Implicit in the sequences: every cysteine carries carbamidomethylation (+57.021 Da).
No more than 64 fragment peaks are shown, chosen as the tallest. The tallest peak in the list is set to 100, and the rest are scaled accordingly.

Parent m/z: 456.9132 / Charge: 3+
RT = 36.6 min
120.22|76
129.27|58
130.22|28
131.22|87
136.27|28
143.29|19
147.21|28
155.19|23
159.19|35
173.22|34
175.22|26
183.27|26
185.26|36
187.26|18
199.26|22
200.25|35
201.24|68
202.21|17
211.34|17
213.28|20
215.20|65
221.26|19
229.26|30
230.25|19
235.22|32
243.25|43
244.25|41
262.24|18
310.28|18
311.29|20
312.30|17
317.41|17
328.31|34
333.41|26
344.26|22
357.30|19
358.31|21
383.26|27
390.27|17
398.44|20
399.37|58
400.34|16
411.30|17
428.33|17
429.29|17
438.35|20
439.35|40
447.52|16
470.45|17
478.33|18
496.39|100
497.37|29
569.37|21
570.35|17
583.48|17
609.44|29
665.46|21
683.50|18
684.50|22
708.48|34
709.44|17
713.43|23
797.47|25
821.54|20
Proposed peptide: SAGGGAFLVLPHDK - confident
Calculated mass: 1367.7197 Da | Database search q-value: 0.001 | Protein: Coronin (A0A913Y1F7) | Protein's organism: Exaiptasia diaphana | Residues whose order the peaks leave open: S1-A2, G3-F7
Identified fragments:
m/z 120.22: Imm-F
m/z 129.27: y1-H2O
m/z 131.22: a2
m/z 147.21: y1
m/z 159.19: b2
m/z 200.25: y3++
m/z 262.24: y2
m/z 383.26: b6-H2O
m/z 399.37: y3
m/z 400.34: y3 13C
m/z 411.30: y7++
m/z 428.33: b10-H2O++ or y13+++
m/z 478.33: y4-H2O
m/z 496.39: y4
m/z 497.37: y4 13C
m/z 609.44: y5
m/z 708.48: y6
m/z 709.44: y6 13C
m/z 821.54: y7

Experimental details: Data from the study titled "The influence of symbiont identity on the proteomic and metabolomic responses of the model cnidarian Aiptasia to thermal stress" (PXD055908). The analysed material came from Exaiptasia diaphana. Sample details: material: host tissue fraction (symbionts removed). Proteins were proteolysed with trypsin. MS2 spectra: HCD, acquired on Orbitrap Fusion Lumos. Low-resolution MS/MS; allow 0.5 m/z on fragment masses.